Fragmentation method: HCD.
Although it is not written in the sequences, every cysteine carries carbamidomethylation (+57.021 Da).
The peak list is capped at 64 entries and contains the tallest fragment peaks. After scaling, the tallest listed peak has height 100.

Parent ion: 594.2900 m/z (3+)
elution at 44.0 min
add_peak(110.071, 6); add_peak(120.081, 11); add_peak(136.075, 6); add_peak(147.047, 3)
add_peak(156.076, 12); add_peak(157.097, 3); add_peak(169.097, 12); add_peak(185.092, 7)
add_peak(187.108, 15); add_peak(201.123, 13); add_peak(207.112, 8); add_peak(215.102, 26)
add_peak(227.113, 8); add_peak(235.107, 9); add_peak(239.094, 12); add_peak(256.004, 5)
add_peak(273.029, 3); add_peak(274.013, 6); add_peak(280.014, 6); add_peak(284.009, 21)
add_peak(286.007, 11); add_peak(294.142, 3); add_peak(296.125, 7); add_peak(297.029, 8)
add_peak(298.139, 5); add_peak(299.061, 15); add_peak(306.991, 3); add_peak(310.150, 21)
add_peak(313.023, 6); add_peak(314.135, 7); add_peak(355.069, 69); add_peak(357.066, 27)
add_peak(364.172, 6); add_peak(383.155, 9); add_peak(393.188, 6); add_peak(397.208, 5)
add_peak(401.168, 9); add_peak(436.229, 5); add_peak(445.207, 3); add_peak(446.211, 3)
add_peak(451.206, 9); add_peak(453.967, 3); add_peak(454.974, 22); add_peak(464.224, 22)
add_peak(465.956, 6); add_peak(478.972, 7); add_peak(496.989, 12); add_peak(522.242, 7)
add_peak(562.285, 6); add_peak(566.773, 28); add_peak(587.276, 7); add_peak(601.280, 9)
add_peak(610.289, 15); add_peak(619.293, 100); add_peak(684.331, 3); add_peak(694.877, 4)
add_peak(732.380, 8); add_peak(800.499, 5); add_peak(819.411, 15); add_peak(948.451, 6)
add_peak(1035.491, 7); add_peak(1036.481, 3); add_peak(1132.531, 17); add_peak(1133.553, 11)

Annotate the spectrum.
{"156.076": "y1+", "227.113": "y2+", "364.172": "y3+", "451.206": "y4+", "522.242": "y5+", "619.293": "y6+", "310.150": "y6++", "732.380": "y7+", "819.411": "y8+", "948.451": "y9+", "1035.491": "y10+", "1132.531": "y11+", "566.773": "y11++", "610.289": "y12++", "215.102": "b2+", "562.285": "b5+", "601.280": "y6-H2O+", "397.208": "b4-H2O+", "187.108": "a2+", "157.097": "int(SP-CO)", "169.097": "int(PA)", "185.092": "int(SP)", "201.123": "int(LS)", "207.112": "int(SF-CO)", "235.107": "int(SF)", "296.125": "int(PSQ(+0.98)-H2O)", "314.135": "int(PSQ(+0.98))", "393.188": "int(PASH)", "401.168": "int(SPSQ(+0.98))", "464.224": "int(PASHA)", "110.071": "imm H", "120.081": "imm F"}

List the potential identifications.
  VDLSFSPSQ(+0.98)SLPASHAH: 0.90

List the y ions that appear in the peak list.
y1, y2, y3, y4, y5, y6, y7, y8, y9, y10, y11 and y12.

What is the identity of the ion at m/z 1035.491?
The ion at m/z 1035.491 is y10+, corresponding to the last 10 residues (SQSLPASHAH), charge 1+.

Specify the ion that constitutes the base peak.
Peak m/z 619.293 -> y6+: the last 6 residues (PASHAH), charge 1+.

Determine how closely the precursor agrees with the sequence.
Calc. m/z 594.2882, error +3.0 ppm.